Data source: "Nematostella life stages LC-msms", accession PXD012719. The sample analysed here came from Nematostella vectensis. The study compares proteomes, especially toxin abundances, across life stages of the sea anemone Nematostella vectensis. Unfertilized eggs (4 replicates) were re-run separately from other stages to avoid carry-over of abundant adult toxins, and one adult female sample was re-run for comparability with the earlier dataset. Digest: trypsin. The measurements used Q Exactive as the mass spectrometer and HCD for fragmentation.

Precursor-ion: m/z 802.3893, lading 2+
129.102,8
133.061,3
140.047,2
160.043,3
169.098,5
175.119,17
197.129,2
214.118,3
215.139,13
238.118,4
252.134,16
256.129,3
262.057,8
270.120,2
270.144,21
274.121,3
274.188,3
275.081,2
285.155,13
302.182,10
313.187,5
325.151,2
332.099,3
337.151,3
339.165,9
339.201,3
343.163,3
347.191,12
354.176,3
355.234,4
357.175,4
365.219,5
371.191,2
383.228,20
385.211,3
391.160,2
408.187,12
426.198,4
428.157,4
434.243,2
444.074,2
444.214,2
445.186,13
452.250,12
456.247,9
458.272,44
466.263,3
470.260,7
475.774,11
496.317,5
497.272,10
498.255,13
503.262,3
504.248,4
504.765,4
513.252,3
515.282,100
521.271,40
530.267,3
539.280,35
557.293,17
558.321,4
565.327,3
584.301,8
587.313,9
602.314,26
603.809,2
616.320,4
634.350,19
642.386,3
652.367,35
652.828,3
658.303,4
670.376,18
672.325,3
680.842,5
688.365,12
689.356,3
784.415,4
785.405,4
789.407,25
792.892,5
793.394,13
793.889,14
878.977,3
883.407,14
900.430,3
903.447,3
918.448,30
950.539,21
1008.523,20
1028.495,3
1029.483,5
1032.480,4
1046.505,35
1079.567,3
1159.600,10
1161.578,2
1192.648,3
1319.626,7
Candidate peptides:
1. LGNC(+57.02)LQETTEPSVR (99%)
Modified residues: carbamidomethylation on C4
Elemental formula: C65H110N20O25S
Calculated mass: 1602.7672 Da
Error: -1.9 ppm
Matched intensity: 27%
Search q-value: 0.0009
Protein: Uncharacterized protein (NEMVEDRAFT_v1g247512, A7SUN8)
Organism: Nematostella vectensis
Termini: one end was not made by the enzyme
Marked peaks: y4 at 458.272 | y9 at 1046.505 | y8 at 918.448 | y7 at 789.407 | y1 at 175.119 | precursor-NH3(2+) at 793.889 | b3 at 285.155 | b4 at 445.186 | precursor-H2O(2+) at 793.394 | y6 at 688.365 | y10 at 1159.600 | y5 at 587.313 | y11 at 1319.626 | y9-NH3 at 1029.483 | b4-NH3 at 428.157 | y9-H2O at 1028.495 | y2 at 274.188 | y8-H2O at 900.430 | int(LQE) at 371.191